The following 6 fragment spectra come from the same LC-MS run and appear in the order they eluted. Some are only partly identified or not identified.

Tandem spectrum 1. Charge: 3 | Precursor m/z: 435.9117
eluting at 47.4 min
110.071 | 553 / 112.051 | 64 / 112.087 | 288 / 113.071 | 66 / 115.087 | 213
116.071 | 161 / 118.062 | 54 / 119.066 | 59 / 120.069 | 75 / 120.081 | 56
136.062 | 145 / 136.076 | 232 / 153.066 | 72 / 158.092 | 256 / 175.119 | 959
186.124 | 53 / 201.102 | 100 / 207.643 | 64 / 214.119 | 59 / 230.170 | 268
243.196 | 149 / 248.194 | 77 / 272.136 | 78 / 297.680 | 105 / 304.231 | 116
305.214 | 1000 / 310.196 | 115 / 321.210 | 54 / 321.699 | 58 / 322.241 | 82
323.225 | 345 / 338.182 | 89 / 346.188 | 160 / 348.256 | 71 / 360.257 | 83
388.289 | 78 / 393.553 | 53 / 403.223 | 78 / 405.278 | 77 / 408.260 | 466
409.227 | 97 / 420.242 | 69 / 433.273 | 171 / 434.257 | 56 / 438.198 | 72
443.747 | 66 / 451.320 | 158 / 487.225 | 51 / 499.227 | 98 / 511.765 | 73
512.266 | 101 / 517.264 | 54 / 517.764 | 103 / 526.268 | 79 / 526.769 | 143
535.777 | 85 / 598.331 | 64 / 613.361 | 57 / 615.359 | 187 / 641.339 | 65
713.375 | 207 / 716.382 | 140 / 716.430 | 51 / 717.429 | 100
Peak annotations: no ion series assigned
Ranking: no confident match

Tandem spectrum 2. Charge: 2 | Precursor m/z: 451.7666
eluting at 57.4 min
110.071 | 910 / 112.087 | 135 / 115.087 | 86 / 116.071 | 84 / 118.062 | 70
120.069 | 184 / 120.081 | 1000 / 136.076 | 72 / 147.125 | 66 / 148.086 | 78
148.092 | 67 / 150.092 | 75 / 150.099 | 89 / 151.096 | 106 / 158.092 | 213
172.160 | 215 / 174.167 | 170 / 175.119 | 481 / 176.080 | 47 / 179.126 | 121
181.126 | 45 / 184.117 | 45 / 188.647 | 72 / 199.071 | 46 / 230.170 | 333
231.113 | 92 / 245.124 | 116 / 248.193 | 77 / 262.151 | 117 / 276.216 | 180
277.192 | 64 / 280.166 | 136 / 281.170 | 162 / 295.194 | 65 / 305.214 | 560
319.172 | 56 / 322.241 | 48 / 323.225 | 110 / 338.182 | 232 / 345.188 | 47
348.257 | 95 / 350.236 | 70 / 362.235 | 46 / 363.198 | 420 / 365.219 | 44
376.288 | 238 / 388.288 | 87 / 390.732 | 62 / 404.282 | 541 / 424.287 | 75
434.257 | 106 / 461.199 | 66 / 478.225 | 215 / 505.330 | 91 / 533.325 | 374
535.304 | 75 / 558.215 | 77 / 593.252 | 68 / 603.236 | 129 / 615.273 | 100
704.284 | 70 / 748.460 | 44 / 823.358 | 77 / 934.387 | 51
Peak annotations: no ion series assigned
Ranking: not identified

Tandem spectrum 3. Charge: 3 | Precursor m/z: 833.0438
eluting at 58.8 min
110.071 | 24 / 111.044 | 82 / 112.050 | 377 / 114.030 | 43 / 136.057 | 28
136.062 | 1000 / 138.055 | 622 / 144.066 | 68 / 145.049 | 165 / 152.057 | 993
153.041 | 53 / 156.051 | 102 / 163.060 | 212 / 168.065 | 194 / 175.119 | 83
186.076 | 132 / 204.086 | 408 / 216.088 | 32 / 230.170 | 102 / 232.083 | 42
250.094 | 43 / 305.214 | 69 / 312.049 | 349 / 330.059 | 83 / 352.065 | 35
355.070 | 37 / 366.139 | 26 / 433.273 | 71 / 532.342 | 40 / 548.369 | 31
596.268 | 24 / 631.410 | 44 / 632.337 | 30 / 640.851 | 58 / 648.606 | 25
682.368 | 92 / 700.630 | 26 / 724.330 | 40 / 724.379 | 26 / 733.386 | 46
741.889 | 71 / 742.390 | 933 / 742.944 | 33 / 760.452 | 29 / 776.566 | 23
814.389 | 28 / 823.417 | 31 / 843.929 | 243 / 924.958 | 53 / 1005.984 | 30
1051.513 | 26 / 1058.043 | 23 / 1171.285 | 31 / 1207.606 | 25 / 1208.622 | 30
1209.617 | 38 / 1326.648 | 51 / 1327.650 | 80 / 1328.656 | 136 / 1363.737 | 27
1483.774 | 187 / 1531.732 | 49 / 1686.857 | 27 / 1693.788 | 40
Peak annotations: no ion series assigned
Ranking: no reliable match

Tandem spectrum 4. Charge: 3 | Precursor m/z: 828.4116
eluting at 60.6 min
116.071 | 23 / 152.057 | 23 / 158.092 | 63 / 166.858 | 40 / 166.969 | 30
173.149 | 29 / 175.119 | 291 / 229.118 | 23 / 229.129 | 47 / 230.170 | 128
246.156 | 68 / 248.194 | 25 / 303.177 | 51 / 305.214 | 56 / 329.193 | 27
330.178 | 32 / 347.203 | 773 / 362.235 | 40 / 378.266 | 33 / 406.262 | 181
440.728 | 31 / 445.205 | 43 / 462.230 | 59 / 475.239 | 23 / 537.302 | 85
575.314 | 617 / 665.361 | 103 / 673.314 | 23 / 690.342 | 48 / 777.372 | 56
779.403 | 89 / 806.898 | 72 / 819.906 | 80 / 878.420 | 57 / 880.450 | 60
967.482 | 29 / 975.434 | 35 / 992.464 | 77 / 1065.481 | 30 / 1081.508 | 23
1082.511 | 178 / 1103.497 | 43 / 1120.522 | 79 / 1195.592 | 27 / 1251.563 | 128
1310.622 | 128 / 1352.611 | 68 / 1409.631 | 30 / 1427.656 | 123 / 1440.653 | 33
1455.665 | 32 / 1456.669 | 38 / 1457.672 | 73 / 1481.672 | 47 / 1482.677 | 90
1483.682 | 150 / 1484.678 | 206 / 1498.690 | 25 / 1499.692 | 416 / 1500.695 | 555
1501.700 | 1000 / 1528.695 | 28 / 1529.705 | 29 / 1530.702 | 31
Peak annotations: no ion series assigned
Ranking: no peptide assigned
A peptide near this m/z would explain some peaks: [TMTpro]-TMQNTSDLDTAR (2+), giving 175.119 y1; 246.156 y2; 347.203 y3; 462.230 y4; 537.302 b2; 575.314 y5; 665.361 b3; 690.342 y6; 777.372 y7; 779.403 b4; 878.420 y8; 880.450 b5; 967.482 b6; 992.464 y9; 1082.511 b7; 1120.522 y10; 1195.592 b8; 1251.563 y11; 1310.622 b9

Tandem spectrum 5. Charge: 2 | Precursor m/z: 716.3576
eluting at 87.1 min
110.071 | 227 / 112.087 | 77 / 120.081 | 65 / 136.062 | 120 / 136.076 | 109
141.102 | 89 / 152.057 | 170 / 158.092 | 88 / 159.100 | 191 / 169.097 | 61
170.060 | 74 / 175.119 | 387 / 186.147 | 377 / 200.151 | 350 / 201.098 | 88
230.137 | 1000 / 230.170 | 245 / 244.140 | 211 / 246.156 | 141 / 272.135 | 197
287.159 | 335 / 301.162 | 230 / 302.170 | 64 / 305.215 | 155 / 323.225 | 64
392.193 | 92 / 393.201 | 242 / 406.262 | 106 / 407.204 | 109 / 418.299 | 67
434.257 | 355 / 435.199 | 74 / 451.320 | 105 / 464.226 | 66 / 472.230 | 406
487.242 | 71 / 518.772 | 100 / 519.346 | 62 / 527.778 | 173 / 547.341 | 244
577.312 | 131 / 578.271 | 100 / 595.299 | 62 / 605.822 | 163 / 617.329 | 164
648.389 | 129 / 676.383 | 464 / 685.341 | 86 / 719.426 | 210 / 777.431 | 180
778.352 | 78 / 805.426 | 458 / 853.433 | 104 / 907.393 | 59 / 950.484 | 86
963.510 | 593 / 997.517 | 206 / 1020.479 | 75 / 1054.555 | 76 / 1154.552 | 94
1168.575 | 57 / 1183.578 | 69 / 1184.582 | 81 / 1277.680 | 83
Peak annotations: 112.087 imm. R-NH3; 120.081 imm. F; 158.092 y1-NH3; 175.119 y1; 305.215 whole tag; 418.299 b1; 519.346 a2; 547.341 b2; 648.389 a3; 676.383 b3; 777.431 b4
Ranking:
1. [TMTpro]-LEETGEM[Oxidation]FR (75%)

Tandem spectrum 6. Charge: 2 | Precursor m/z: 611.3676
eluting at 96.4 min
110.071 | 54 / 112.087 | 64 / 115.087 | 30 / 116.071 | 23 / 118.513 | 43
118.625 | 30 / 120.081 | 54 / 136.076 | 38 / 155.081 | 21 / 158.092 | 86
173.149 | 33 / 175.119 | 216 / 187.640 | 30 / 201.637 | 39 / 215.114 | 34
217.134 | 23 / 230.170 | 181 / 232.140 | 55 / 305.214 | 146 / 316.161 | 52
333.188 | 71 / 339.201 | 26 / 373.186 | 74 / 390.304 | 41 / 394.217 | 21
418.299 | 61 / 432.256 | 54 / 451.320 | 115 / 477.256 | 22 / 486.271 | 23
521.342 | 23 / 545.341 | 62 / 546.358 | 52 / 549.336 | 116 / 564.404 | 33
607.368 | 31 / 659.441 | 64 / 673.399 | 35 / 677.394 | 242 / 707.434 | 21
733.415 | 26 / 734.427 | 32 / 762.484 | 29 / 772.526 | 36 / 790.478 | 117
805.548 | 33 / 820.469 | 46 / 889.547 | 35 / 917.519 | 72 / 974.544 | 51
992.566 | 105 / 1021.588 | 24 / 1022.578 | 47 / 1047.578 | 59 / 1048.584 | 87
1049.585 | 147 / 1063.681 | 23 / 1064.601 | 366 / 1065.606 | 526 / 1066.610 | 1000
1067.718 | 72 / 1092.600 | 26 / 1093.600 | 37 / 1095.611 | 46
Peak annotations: 112.087 imm. R-NH3; 120.081 imm. F; 158.092 y1-NH3; 175.119 y1; 215.114 y2-NH3; 232.140 y2; 305.214 whole tag; 316.161 y3-NH3; 333.188 y3; 432.256 y4; 521.342 a2; 545.341 y5; 549.336 b2; 673.399 y6; 677.394 b3; 762.484 a4; 790.478 b4; 820.469 y7; 889.547 b5
Ranking:
1. [TMTpro]-PFQLVTGR (90%)
Stretches of unproven order: none

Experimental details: Sample origin: Homo sapiens. Digest: trypsin. Instrument and fragmentation method: Orbitrap Exploris 480, HCD.